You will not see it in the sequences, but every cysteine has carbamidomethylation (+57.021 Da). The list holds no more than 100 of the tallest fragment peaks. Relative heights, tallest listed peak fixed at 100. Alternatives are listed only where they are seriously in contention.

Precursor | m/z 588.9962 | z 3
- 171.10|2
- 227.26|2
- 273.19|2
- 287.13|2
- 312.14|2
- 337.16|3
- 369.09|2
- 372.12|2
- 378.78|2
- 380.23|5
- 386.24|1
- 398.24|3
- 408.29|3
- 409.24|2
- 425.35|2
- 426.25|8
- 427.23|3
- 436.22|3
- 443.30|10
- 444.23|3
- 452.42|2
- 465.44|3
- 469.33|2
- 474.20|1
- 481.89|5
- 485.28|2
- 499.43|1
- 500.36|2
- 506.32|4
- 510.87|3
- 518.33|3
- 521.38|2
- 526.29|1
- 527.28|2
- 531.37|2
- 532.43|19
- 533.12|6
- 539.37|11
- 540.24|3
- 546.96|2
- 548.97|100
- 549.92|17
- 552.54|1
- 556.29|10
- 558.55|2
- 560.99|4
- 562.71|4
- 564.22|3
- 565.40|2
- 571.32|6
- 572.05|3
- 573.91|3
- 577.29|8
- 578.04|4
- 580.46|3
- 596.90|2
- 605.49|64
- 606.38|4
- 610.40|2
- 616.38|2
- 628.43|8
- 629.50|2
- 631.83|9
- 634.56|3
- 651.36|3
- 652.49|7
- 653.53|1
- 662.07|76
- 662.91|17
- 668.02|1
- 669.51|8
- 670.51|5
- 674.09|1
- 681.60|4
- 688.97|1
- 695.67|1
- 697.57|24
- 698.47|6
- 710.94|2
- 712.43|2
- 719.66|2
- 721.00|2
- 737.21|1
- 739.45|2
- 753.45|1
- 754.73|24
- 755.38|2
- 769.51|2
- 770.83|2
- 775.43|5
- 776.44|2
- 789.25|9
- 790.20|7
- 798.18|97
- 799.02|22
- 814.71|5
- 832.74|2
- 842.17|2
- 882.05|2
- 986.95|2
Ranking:
- GISNALLPENKPWLGR (0.99)
PTMs: none
Elemental formula: C80H129N23O22
Calculated mass: 1763.9683 Da
Bonds covered: 8 of 15
Protein: Uncharacterized protein (Tb11.01.3300, Q383D1)
Protein positions: 229-244
Organism: Trypanosoma brucei
Order not fixed by the main ion series: G1-I2, P8-K11, P12-W13, L14-R16
Peak labels: 628.43 -> y5 | 548.97 -> y9++ | 605.49 -> y10++ | 662.07 -> y11++ | 697.57 -> y12++ | 754.73 -> y13++ | 798.18 -> y14++ | 532.43 -> y14+++ | 443.30 -> b5 | 556.29 -> b6 | 669.51 -> b7 | 710.94 -> b13++ | 610.40 -> y5-H2O | 789.25 -> y14-H2O++ | 426.25 -> b5-NH3 | 539.37 -> b6-NH3 | 444.23 -> b5 13C | 540.24 -> b6-NH3 13C | 629.50 -> y5 13C | 670.51 -> b7 13C

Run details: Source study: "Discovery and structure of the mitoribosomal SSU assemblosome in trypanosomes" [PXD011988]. Taxon: Trypanosoma brucei brucei TREU927. Recorded for this sample: strain: TREU927; material: affinity-purified mitoribosomal small subunit assembly intermediate. Protein cleavage by trypsin. Acquisition instrument: LTQ Orbitrap Elite. MS2 resolution: low (0.5 m/z tolerance).